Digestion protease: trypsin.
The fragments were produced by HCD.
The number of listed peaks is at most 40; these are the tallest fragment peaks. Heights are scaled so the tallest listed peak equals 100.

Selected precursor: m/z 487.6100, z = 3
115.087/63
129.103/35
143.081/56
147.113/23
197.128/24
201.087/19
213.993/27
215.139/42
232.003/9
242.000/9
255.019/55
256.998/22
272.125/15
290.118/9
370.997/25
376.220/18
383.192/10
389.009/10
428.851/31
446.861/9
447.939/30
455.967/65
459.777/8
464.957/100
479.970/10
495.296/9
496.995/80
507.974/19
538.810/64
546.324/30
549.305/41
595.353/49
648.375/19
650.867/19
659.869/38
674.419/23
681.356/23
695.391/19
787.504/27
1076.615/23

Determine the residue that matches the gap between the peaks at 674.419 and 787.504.
Gap: 113.085 | Match: leucine or isoleucine (L/I) | Residue mass: 113.084

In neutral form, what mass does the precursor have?
1459.808 Da, calculated as (m/z − 1.00728) × 3.

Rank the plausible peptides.
AAEISAMLKAVTQK (99%)

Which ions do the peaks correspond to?
115.087 a2; 129.103 y1-H2O; 143.081 b2; 147.113 y1; 201.087 int(AE); 272.125 b3; 290.118 int(SAM); 376.220 y3; 459.777 y8^2; 495.296 y9^2; 538.810 y10^2; 546.324 y5; 595.353 y11^2; 650.867 y12-H2O^2; 659.869 y12^2; 674.419 y6; 695.391 y13^2; 787.504 y7; 1076.615 y10

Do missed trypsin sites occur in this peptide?
The sequence shows 1: after K9.